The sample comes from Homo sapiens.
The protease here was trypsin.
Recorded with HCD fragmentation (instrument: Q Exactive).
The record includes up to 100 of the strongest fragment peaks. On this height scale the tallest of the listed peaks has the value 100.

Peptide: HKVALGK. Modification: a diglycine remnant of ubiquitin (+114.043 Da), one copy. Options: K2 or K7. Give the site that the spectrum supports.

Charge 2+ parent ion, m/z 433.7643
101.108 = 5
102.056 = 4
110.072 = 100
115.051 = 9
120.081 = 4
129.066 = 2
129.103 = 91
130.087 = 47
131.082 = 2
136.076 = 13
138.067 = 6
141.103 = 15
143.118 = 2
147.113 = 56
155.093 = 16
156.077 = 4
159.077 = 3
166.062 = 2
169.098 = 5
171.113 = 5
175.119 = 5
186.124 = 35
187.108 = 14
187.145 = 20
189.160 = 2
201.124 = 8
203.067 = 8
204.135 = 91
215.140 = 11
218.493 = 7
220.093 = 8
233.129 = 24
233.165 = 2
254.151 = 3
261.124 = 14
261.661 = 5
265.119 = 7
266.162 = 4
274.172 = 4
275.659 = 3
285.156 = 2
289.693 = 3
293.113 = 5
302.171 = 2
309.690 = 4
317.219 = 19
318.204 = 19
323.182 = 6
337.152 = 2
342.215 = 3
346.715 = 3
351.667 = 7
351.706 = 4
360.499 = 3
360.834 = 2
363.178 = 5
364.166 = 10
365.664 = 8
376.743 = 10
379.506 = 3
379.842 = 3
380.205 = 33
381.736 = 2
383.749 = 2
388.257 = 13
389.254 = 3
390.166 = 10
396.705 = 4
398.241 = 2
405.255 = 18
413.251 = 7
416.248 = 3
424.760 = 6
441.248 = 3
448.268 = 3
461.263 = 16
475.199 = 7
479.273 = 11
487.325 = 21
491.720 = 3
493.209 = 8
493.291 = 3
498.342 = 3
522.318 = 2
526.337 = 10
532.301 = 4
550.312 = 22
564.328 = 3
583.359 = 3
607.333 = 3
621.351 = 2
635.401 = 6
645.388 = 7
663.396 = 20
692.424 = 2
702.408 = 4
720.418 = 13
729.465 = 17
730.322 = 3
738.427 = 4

K2 is the modified position, so the peptide reads HK[GG]VALGK. For y1 at 147.113, y2 at 204.135 and b2 at 380.205, K2 gives a match and placement on K7 gives none.

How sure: high, 99%
Fragment ions: {"110.072": "imm H", "129.103": "y1-H2O", "204.135": "y2", "147.113": "y1", "130.087": "y1-NH3", "186.124": "y2-H2O", "380.205": "b2", "550.312": "b4", "487.325": "y5", "663.396": "b5", "317.219": "y3", "729.465": "y6", "461.263": "b3-H2O", "187.108": "y2-NH3", "720.418": "b6", "388.257": "y4", "479.273": "b3", "526.337": "internal K[GG]VAL", "413.251": "internal K[GG]VA", "645.388": "b5-H2O", "635.401": "a5", "424.760": "precursor-H2O^2+", "363.178": "b2-NH3", "171.113": "internal VA", "101.108": "imm K", "351.706": "b6-H2O^2+", "702.408": "b6-H2O", "532.301": "b4-H2O", "275.659": "b4^2+", "342.215": "internal K[GG]V", "522.318": "a4", "692.424": "a6", "143.118": "internal VA-CO"}